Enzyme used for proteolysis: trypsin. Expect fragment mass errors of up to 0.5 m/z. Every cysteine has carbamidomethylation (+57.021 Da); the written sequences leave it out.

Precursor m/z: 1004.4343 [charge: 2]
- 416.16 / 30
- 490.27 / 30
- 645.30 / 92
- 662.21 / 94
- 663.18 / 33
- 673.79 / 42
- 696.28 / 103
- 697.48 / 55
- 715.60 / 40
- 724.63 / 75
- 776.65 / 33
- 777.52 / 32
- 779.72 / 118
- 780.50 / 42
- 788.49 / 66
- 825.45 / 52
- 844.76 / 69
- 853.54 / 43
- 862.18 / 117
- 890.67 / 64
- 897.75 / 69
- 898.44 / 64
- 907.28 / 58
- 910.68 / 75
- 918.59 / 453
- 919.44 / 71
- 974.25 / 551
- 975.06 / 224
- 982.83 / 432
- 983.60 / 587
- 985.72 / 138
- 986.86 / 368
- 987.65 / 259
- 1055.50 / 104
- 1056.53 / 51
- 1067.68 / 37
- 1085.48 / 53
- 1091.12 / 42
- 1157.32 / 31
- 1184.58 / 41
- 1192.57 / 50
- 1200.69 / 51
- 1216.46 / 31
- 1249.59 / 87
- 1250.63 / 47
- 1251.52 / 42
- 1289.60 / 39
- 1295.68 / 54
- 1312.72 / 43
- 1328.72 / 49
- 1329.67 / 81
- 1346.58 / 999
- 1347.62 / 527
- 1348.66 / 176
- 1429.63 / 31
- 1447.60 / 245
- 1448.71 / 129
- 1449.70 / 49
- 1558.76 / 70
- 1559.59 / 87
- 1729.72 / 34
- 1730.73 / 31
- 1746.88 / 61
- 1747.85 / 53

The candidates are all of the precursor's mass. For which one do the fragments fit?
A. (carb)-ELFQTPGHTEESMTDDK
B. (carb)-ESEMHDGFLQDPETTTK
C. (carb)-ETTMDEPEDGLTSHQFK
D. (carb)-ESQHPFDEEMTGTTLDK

A, (carb)-ELFQTPGHTEESMTDDK. Matches (b and y ions) = 15 for A, 6 for B, 3 for C and 2 for D.

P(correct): 0.85
Matched peaks:
ion	m/z
b3-NH3	416.16
b5-NH3	645.30
b5	662.21
b5 13C	663.18
y12++	673.79
y6	696.28
y6 13C	697.48
y7	825.45
y15++	862.18
y16++	918.59
y9	1055.50
y9 13C	1056.53
y10	1192.57
y11	1249.59
y11 13C	1250.63
b11-NH3	1295.68
b11	1312.72
y12	1346.58
y12 13C	1347.62
y13-H2O	1429.63
y13	1447.60
y13 13C	1448.71
b15-NH3	1729.72
b15-NH3 13C	1730.73
b15	1746.88
b15 13C	1747.85